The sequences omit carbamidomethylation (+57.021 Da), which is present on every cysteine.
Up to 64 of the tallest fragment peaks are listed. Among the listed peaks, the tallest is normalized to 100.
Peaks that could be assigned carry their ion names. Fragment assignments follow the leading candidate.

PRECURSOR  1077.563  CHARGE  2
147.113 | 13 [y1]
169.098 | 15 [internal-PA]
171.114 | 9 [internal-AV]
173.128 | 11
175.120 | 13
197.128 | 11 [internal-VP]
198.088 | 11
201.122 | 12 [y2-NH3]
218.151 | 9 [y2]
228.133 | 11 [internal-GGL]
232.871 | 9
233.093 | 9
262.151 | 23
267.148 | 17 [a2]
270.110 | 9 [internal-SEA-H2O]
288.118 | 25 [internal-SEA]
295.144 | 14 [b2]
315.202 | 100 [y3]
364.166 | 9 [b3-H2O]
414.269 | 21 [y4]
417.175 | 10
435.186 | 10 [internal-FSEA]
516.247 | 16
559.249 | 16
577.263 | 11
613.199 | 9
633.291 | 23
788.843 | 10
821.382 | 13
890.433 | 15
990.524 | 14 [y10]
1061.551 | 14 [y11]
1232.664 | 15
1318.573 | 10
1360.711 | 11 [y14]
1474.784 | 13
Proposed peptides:
1. FFSEAVIEGLASDGGLFVPAK (90%)
Elemental formula: C101H152N22O30 | Calculated monoisotopic mass: 2153.1045 Da | Explained intensity: 58% | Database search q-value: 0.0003 | Source protein: Threonine synthase-like 1 (THNSL1, Q8IYQ7) | Measured neutral mass: 2153.111 Da | Order taken from the database: S3-I7, E8-L10, S12-F17

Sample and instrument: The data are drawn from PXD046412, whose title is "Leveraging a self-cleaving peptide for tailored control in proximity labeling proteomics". Organism(s): Homo sapiens. Recorded for this sample: material: cells; extract: streptavidin pull-down of biotinylated proteins. The digesting enzyme was trypsin. Spectra from Q Exactive HF. Charge deconvolution was applied to those fragments whose charge was readable.